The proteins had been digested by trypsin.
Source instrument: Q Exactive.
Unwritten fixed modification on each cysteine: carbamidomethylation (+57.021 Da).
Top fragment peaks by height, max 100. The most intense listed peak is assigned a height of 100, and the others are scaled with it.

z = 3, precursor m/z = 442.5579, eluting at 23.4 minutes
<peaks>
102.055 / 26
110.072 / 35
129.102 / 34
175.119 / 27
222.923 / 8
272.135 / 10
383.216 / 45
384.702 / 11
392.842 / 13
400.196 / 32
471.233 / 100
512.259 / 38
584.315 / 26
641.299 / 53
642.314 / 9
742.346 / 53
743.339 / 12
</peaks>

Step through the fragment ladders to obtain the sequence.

For the precursor at m/z 442.5579 in charge state 3+, the neutral mass is 1324.652 Da.

We read the y series from the C-terminus, starting from water plus a proton (19.018):
y1 175.119: +156.101 = R
y3 383.216: +208.097 = a gap consistent with A + H
y4 512.259: +129.043 = E
y5 641.299: +129.040 = E
y6 742.346: +101.047 = T
Last y ion to whole peptide (MH+): 583.31 = residues not identified by this step

The b ions, taken from the N-terminus, build up from a proton (1.007):
b2 272.135: +271.128 = a gap consistent with D + R
b3 400.196: +128.061 = Q
b4 471.233: +71.037 = A
b5 584.315: +113.082 = L/I

Partial sequence: [271.128 Da]QALTEE[208.097 Da]R. L stands for leucine or isoleucine, which have the same mass.

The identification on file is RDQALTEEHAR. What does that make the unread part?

- RD: calculated 271.128, observed 271.128
- HA: calculated 208.096, observed 208.097
Total: 1324.648 Da calculated, 1324.652 Da from the precursor.

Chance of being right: 99%
Fragment matches: 471.23 b4, 742.35 y6, 641.30 y5, 383.22 y3, 512.26 y4, 110.07 H immonium, 400.20 b3, 175.12 y1, 584.32 b5, 102.06 E immonium, 272.14 b2